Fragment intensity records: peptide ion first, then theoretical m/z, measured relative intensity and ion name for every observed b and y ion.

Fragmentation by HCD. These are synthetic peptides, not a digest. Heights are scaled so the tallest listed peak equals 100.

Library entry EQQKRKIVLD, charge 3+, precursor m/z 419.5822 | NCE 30
134.0448 100 y1
247.1288 31 y2
258.1085 6 b2
399.7327 2 b6++
436.2898 4 y7++
456.2747 10 b7++
500.3191 15 y8++
505.8089 48 b8++
562.3510 27 b9++
564.3484 6 y9++

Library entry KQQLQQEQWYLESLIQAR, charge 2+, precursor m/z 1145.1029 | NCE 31
175.1190 31 y1
246.1561 28 y2
257.1608 22 b2
374.2146 58 y3
385.2194 33 b3
487.2987 35 y4
498.3035 31 b4
600.3828 21 y5
626.3621 25 b5
687.4148 79 y6
737.3779 15 b11++
754.4206 23 b6
816.4574 62 y7
883.4632 28 b7
929.5414 78 y8
1011.5218 22 b8
1081.0554 9 y17++
1092.6047 100 y9
1197.6011 24 b9
1278.6841 86 y10
1360.6644 16 b10
1406.7427 69 y11
1535.7853 65 y12
1602.7911 13 b12
1663.8439 63 y13
1791.9025 46 y14
1802.9072 5 b14
1904.9865 26 y15
1915.9912 5 b15

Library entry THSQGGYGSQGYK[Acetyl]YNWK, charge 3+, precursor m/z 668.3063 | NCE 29
147.1128 26 y1
239.1139 31 b2
326.1459 5 b3
333.1921 26 y2
390.7056 14 y5++
394.6697 6 b8++
438.1858 18 b9++
447.2350 28 y3
454.2045 6 b4
472.2372 15 y6++
500.7480 8 y7++
530.7258 5 b11++
568.2474 32 b6
610.2984 67 y4
731.3107 29 b7
780.4039 66 y5
788.3322 42 b8
875.3642 18 b9
943.4672 33 y6
1000.4887 100 y7
1060.4442 18 b11
1223.5076 6 b12

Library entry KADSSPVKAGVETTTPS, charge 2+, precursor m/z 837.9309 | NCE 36
200.1394 4 b2
203.1026 100 y2
304.1503 14 y3
315.1663 7 b3
402.1983 2 b4
489.2303 10 b5
585.3117 3 b12++
635.8355 3 b13++
685.3515 16 b7
686.3594 5 b14++
736.8832 3 b15++
785.4096 1 b16++
813.4465 5 b8
884.4836 4 b9
941.5051 3 b10
1040.5735 5 b11
1169.6161 4 b12
1270.6637 2 b13
1371.7114 2 b14
1472.7592 2 b15

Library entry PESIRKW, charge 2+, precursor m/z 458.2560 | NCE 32
205.0972 3 y1
227.1026 23 b2
314.1347 4 b3
333.1921 6 y2
345.2083 2 y5++
356.2110 5 b6++
409.7296 2 y6++
489.2932 6 y3
583.3198 3 b5
602.3773 7 y4
689.4093 100 y5
711.4148 6 b6
818.4519 100 y6

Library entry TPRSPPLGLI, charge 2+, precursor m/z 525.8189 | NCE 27
132.1019 17 y1
245.1860 18 y2
270.1505 2 b5++
302.2074 5 y3
318.6768 5 b6++
355.2088 3 b3
375.2189 2 b7++
403.7296 17 b8++
442.2408 3 b4
460.2716 25 b9++
512.3442 1 y5
609.3970 2 y6
696.4291 1 y7
749.4304 35 b7
806.4519 100 b8
852.5302 2 y8
919.5359 34 b9

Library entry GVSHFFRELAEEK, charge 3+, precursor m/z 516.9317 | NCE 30
147.1128 15 y1
157.0972 14 b2
203.1026 3 y3++
244.1292 2 b3
276.1554 22 y2
381.1881 5 b4
405.1980 2 y3
416.2166 5 b7++
437.7351 2 y7++
476.2351 5 y4
480.7379 5 b8++
511.2693 21 y8++
528.2565 3 b5
537.2800 12 b9++
572.7985 16 b10++
584.8035 36 y9++
589.3192 3 y5
637.3198 39 b11++
653.3329 30 y10++
696.8489 100 y11++
701.8411 18 b12++
718.3618 5 y6
746.3832 3 y12++
1168.5997 4 y9
1273.6324 2 b11

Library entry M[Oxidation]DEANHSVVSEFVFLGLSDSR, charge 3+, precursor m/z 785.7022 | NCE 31
175.1190 3 y1
262.1510 33 y2
263.0696 3 b2
377.1779 7 y3
401.1452 2 b7++
450.6794 4 b8++
464.2100 14 y4
500.2137 10 b9++
543.7297 5 b10++
577.2940 15 y5
608.2510 21 b11++
634.3155 100 y6
635.3273 23 y11++
681.7852 18 b12++
714.2512 1 b6
731.3194 4 b13++
747.3995 36 y7
801.2832 3 b7
894.4680 51 y8
900.3516 12 b8
993.5364 15 y9
999.4200 21 b9
1086.4520 4 b10
1140.6047 5 y10
1215.4946 21 b11
1269.6473 1 y11
1356.6794 2 y12
1362.5631 13 b12
1461.6315 6 b13

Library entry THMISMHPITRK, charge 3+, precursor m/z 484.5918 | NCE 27
147.1128 3 y1
239.1139 49 b2
307.7029 48 y5++
370.1544 15 b3
376.2323 8 y6++
404.2616 8 y3
419.6886 17 b7++
441.7525 1 y7++
483.2384 6 b4
485.2686 65 y8++
517.3456 8 y4
541.8106 24 y9++
570.2704 4 b5
607.3308 100 y10++
614.3984 80 y5
675.8603 3 y11++
701.3109 16 b6
751.4573 6 y6
838.3698 7 b7
882.4978 1 y7
969.5298 5 y8

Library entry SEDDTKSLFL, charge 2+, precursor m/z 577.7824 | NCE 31
132.1019 62 y1
217.0819 100 b2
279.1703 58 y2
332.1089 22 b3
548.1835 15 b5
607.3813 10 y5
676.2784 14 b6
708.4291 13 y6
763.3104 23 b7
823.4560 15 y7
876.3945 51 b8
938.4829 53 y8
1023.4630 12 b9

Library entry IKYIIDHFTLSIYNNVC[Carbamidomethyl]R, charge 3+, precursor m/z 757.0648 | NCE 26
175.1190 8 y1
242.1863 24 b2
335.1496 10 y2
405.2496 4 b3
413.1872 9 y6++
434.2180 7 y3
513.2453 2 y8++
515.7897 7 b8++
548.2609 15 y4
566.3135 15 b9++
622.8555 14 b10++
631.4178 2 b5
662.3039 46 y5
666.3715 36 b11++
722.9136 21 b12++
762.3748 3 y12++
804.4453 11 b13++
819.8883 8 y13++
825.3672 91 y6
861.4667 7 b14++
876.4303 12 y14++
883.5036 3 b7
932.9724 16 y15++
938.4512 16 y7
1014.5040 100 y16++
1025.4833 36 y8
1138.5674 11 y9
1239.6150 10 y10
1244.7037 3 b10
1331.7358 7 b11
1444.8198 3 b12